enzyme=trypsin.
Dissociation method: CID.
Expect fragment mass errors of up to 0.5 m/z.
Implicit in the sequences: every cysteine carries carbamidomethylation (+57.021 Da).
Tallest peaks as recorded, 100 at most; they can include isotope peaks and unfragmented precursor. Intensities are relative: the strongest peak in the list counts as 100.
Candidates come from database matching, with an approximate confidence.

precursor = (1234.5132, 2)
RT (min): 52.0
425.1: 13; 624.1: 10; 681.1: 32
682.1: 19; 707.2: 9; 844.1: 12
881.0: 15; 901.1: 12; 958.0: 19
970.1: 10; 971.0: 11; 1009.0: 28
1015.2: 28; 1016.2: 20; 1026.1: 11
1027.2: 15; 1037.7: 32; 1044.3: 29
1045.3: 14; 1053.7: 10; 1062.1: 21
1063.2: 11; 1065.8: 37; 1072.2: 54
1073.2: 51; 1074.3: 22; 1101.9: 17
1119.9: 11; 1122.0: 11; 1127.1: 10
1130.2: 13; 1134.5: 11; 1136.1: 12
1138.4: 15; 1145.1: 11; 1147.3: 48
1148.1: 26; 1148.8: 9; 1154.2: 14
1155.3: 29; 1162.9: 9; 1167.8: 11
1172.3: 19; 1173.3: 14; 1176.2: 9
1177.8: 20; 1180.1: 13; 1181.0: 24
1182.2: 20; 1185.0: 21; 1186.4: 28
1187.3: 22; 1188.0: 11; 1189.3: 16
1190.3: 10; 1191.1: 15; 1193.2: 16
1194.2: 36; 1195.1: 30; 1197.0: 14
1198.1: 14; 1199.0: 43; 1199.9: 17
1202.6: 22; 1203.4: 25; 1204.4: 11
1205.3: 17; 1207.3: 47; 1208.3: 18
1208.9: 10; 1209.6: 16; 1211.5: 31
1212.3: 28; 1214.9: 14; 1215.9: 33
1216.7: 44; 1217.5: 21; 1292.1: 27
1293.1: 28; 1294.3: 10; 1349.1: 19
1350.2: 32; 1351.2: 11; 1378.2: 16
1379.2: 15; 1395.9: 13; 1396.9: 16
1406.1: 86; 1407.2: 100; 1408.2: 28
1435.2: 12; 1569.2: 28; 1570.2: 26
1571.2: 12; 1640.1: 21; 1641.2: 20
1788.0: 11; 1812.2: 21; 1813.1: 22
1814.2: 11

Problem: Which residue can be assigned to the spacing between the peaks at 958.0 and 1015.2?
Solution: Taking the difference yields 57.2, in agreement with glycine (G), residue mass 57.0.

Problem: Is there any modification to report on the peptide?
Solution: None.

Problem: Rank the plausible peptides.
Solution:
  SSYGGGFGDAYGGGYGGGGYGGAASYR, probability 99%

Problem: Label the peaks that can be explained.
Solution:
| m/z | ion |
|---|---|
| 425.1 | y3 |
| 624.1 | y6 |
| 681.1 | y7 |
| 844.1 | y8 |
| 901.1 | y9 |
| 958.0 | y10 |
| 1015.2 | y11 |
| 1072.2 | y12 |
| 1292.1 | y14 |
| 1406.1 | y16 |
| 1037.7 | y23^2 |
| 1065.8 | y24^2 |
| 1147.3 | y25^2 |
| 1062.1 | b11 |
| 1176.2 | b13 |
| 881.0 | b10-18 |
| 1378.2 | b15-18 |
| 1435.2 | b16-18 |
| 1016.2 | y11 iso1 |
| 1063.2 | b11 iso1 |
| 1379.2 | b15-18 iso1 |

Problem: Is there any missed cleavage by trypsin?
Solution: None.

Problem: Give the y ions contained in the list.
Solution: y3, y6, y7, y8, y9, y10, y11, y12, y14, y16, y23, y24 and y25.

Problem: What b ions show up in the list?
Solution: b11 and b13.

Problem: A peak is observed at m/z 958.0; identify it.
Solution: m/z 958.0, ion y10, the last 10 residues (GGYGGAASYR), charge 1+.